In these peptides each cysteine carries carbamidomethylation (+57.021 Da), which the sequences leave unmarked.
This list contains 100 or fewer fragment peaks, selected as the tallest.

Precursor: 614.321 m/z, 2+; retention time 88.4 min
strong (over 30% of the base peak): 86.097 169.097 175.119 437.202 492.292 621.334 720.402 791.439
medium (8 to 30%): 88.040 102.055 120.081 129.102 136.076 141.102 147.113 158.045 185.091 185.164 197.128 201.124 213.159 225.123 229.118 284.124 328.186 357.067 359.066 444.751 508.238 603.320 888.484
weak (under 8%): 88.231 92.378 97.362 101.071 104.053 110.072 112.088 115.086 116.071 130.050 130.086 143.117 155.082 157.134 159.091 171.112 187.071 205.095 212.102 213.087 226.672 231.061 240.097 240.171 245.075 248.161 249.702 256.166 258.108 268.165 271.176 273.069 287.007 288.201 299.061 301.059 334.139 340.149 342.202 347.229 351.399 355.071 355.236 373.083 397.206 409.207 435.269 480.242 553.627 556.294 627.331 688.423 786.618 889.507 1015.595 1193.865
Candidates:
  [Gln->pyro-Glu]-QIDPAVEGFIR: 99%
PTMs: cyclisation to pyroglutamate on the N-terminus
Theoretical neutral mass: 1226.6295 Da
Matched intensity: 72%
Bonds covered: 9 of 10
From protein: Stromal membrane-associated protein 2 (SMAP2, Q8WU79)
Species: Homo sapiens
Observed mass: 1226.627 Da
Labelled peaks:
ion	m/z
y1	175.119
y2	288.201
y3	435.269
y4	492.292
y5	621.334
y6	720.402
y7	791.439
y8	888.484
y8^2	444.751
b2	225.123
b3	340.149
b4	437.202
b5	508.238
y2-17	271.176
y5-18	603.320
a2	197.128
a4	409.207
a5	480.242
PA-28 internal	141.102
AV-28 internal	143.117
PA internal	169.097
AV internal	171.112
DP-28 internal	185.091
EG internal	187.071
ID-28 internal	201.124
GF internal	205.095
DP internal	213.087
ID internal	229.118
PAV internal	268.165
DPA internal	284.124
EGF internal	334.139
IDPA internal	397.206
imm L/I	86.097
imm D	88.040
imm Q	101.071
imm E	102.055
imm R-17	112.088
imm F	120.081

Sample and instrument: The sample under study is from Homo sapiens. Conditions of this sample: clinical group: rheumatoid arthritis; material: CD4+ T cells; treatment: tocilizumab; time: 4 months; method: LC-MS/MS Q Exactive. MS/MS fragmentation: HCD.